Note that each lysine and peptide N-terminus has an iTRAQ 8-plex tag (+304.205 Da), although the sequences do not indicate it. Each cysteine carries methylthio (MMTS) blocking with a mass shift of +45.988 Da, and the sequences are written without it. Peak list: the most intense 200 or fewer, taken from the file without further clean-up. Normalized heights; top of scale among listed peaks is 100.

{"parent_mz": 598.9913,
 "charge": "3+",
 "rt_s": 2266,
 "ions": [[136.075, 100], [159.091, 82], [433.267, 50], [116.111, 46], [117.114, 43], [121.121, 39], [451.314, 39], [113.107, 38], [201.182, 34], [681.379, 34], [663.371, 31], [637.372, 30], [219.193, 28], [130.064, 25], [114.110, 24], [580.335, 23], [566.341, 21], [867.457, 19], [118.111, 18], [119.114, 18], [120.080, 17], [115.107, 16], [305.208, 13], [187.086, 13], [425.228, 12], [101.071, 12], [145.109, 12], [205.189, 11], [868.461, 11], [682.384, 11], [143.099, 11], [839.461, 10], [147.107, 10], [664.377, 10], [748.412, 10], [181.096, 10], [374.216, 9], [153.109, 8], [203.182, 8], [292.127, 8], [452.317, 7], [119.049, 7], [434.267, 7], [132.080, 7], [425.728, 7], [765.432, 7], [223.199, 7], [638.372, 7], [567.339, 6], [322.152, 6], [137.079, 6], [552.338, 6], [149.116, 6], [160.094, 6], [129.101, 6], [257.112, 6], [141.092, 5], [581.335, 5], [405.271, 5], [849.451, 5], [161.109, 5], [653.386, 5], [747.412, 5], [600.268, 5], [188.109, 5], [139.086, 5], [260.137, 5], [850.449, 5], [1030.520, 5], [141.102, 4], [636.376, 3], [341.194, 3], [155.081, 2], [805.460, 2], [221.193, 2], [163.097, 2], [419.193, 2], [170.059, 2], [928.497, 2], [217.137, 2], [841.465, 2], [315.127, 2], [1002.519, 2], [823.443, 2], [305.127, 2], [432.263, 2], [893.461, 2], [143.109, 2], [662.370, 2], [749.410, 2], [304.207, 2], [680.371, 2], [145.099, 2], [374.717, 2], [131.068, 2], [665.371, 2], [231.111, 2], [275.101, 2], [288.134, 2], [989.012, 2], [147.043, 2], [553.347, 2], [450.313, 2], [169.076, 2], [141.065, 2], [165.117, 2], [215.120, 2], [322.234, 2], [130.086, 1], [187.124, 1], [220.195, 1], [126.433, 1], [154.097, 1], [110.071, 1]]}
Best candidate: QFTWYQADK
Match probability: 99%
Mods: only the fixed ones
Theoretical neutral mass: 1793.9562 Da
Mass error: -2.3 ppm
Explained intensity: 71%
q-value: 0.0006
Neutral mass: 1793.952 Da
Order not fixed by the main ion series: none
Ions assigned:
ion	m/z
y_1	451.31
y_2	566.34
y_3	637.37
y_4	765.43
y_5	928.50
b_1	433.27
b_2	580.34
b_3	681.38
b_4	867.46
b_5	1030.52
y_4-17	748.41
y_4-18^2+	374.22
b_3-18	663.37
b_4-18	849.45
a_1	405.27
a_2	552.34
a_3	653.39
a_4	839.46
a_5	1002.52
int. TW-28	260.14
int. TW	288.13
int. YQ	292.13
int. QAD	315.13
imm(Q)	101.07
imm(Y)	136.08
imm(W)	159.09
tag ion	305.21
tag reporter	113.11
tag reporter	114.11
tag reporter	115.11
tag reporter	116.11
tag reporter	117.11
tag reporter	118.11
tag reporter	119.11
tag reporter	121.12
imm(Y) iso1	137.08
imm(W) iso1	160.09
y_4-18^2+ iso1	374.72
b_1 iso1	434.27
y_1 iso1	452.32
y_2 iso1	567.34
b_2 iso1	581.34
y_3 iso1	638.37
b_3-18 iso1	664.38
b_3 iso1	682.38
y_4-17 iso1	749.41
b_4-18 iso1	850.45
b_4 iso1	868.46

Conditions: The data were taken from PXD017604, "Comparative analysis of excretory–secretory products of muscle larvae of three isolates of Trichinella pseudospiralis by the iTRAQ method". Sample source (organism): Trichinella pseudospiralis. The sample: material: excretory-secretory products of muscle larvae; time: muscle larva stage; isolates mixed: USA, Australia, Russia (2 channels each). Protein digestion was performed with trypsin. Note that the instrument was Q Exactive.